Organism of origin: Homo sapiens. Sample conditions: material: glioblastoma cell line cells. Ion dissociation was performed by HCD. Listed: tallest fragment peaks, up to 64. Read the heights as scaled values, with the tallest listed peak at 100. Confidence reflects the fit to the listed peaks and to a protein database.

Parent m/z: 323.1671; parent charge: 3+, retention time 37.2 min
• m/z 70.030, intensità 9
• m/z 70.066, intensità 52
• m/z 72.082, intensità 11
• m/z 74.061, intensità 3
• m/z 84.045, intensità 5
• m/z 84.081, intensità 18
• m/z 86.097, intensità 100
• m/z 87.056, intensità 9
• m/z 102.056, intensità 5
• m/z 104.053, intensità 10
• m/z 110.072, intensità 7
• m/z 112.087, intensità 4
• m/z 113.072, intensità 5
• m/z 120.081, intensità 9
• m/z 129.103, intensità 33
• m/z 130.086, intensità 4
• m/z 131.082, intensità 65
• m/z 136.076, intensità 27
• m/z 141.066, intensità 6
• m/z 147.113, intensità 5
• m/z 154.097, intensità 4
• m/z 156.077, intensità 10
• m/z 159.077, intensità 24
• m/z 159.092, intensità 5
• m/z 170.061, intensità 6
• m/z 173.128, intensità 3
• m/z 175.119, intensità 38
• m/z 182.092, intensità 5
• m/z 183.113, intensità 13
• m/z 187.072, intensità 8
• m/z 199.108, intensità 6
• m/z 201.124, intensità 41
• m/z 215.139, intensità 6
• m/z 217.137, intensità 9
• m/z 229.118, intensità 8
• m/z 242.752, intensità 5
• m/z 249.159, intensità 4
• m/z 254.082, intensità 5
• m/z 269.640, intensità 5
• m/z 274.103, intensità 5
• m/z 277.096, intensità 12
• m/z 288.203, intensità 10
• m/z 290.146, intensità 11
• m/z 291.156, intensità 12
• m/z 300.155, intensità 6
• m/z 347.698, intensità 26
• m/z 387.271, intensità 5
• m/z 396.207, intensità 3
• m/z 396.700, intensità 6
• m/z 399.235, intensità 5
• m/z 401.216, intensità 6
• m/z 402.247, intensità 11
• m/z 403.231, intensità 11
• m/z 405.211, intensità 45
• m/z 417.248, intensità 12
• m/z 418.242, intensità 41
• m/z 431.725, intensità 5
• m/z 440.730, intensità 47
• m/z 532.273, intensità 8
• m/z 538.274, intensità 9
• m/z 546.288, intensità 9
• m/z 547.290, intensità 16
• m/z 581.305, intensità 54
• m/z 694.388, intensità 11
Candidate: SADLYKDR, almost certain
Theoretical neutral mass: 966.4771 Da | Matched intensity: 63% | Bond coverage: 7 of 7 | Source protein: Kinetochore protein Spc25 (SPC25, Q9HBM1)
Explained peaks:
• m/z 70.030, intensità 9 [unknown]
• m/z 70.066, intensità 52 [unknown]
• m/z 72.082, intensità 11 [unknown]
• m/z 74.061, intensità 3 [unknown]
• m/z 84.045, intensità 5 [unknown]
• m/z 84.081, intensità 18 [imm(K-NH3)]
• m/z 86.097, intensità 100 [imm(L/I)]
• m/z 87.056, intensità 9 [unknown]
• m/z 102.056, intensità 5 [unknown]
• m/z 104.053, intensità 10 [unknown]
• m/z 110.072, intensità 7 [unknown]
• m/z 112.087, intensità 4 [imm(R-NH3)]
• m/z 113.072, intensità 5 [unknown]
• m/z 120.081, intensità 9 [unknown]
• m/z 129.103, intensità 33 [unknown]
• m/z 130.086, intensità 4 [unknown]
• m/z 131.082, intensità 65 [a2]
• m/z 136.076, intensità 27 [imm(Y)]
• m/z 141.066, intensità 6 [b2-H2O]
• m/z 147.113, intensità 5 [unknown]
• m/z 154.097, intensità 4 [unknown]
• m/z 156.077, intensità 10 [unknown]
• m/z 159.077, intensità 24 [b2]
• m/z 159.092, intensità 5 [unknown]
• m/z 170.061, intensità 6 [unknown]
• m/z 173.128, intensità 3 [unknown]
• m/z 175.119, intensità 38 [y1]
• m/z 182.092, intensità 5 [unknown]
• m/z 183.113, intensità 13 [unknown]
• m/z 187.072, intensità 8 [int(AD)]
• m/z 199.108, intensità 6 [unknown]
• m/z 201.124, intensità 41 [int(DL-CO)]
• m/z 215.139, intensità 6 [unknown]
• m/z 217.137, intensità 9 [unknown]
• m/z 229.118, intensità 8 [int(DL)]
• m/z 242.752, intensità 5 [unknown]
• m/z 249.159, intensità 4 [unknown]
• m/z 254.082, intensità 5 [unknown]
• m/z 269.640, intensità 5 [unknown]
• m/z 274.103, intensità 5 [b3]
• m/z 277.096, intensità 12 [unknown]
• m/z 288.203, intensità 10 [unknown]
• m/z 290.146, intensità 11 [y2]
• m/z 291.156, intensità 12 [y4++]
• m/z 300.155, intensità 6 [int(ADL)]
• m/z 347.698, intensità 26 [y5++]
• m/z 387.271, intensità 5 [unknown]
• m/z 396.207, intensità 3 [y6-H2O++]
• m/z 396.700, intensità 6 [y6-NH3++]
• m/z 399.235, intensità 5 [unknown]
• m/z 401.216, intensità 6 [y3-NH3]
• m/z 402.247, intensità 11 [unknown]
• m/z 403.231, intensità 11 [unknown]
• m/z 405.211, intensità 45 [y6++]
• m/z 417.248, intensità 12 [unknown]
• m/z 418.242, intensità 41 [y3]
• m/z 431.725, intensità 5 [y7-H2O++]
• m/z 440.730, intensità 47 [y7++]
• m/z 532.273, intensità 8 [unknown]
• m/z 538.274, intensità 9 [unknown]
• m/z 546.288, intensità 9 [unknown]
• m/z 547.290, intensità 16 [unknown]
• m/z 581.305, intensità 54 [y4]
• m/z 694.388, intensità 11 [y5]